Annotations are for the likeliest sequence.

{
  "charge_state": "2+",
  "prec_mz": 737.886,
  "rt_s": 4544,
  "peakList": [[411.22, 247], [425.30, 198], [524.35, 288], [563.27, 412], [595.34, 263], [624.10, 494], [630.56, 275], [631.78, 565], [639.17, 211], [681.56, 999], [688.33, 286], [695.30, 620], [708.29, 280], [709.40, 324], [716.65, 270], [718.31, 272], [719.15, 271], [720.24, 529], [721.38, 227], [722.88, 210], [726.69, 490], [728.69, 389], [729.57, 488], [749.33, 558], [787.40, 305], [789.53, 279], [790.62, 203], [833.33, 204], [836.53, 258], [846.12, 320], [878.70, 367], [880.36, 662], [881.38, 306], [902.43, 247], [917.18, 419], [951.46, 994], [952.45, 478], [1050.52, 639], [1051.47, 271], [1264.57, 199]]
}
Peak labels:
y4 563.27
y5 +W 749.33
y6 +M 880.36
y7 +A 951.46
y8 +V 1050.52
y10 +TI 1264.57
y11 2+ +P 681.56
b4 425.30
b5 +V 524.35
b6 +A 595.34
precursor-H2O 2+ 728.69
y6 M+1 881.38
y7 M+1 952.45
y8 M+1 1051.47
Sequence: IPTIVAMWEQMR
Probability correct: 0.99
Not ruled out: -
Modified residues: none | Molecular formula: C66H107N17O17S2 | Calculated mass: 1473.7472 Da | Explained intensity: 43% | Bond coverage: 7 of 11 | Precursor neutral mass: 1473.757 Da

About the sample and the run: Origin (species): Acidithiobacillus caldus. Acetone-precipitated proteins dissolved in urea/thiourea, reduced with DTT, alkylated with iodoacetamide, digested with LysC then trypsin, desalted on STAGE tips; nano-LC with a 180 min gradient, Orbitrap MS/MS, positive mode, data-dependent acquisition. Sample details: strain: DSM 8584; genome: GCF_000175575.2; setting: axenic continuous culture, 38 °C; medium: Mackintosh basal salt medium with 5 mM potassium tetrathionate, pH 2.0. Proteins were subjected to digestion with trypsin. The instrument in this experiment was LTQ Orbitrap Elite; ions were fragmented by CID. MS2 resolution: low (0.5 m/z tolerance).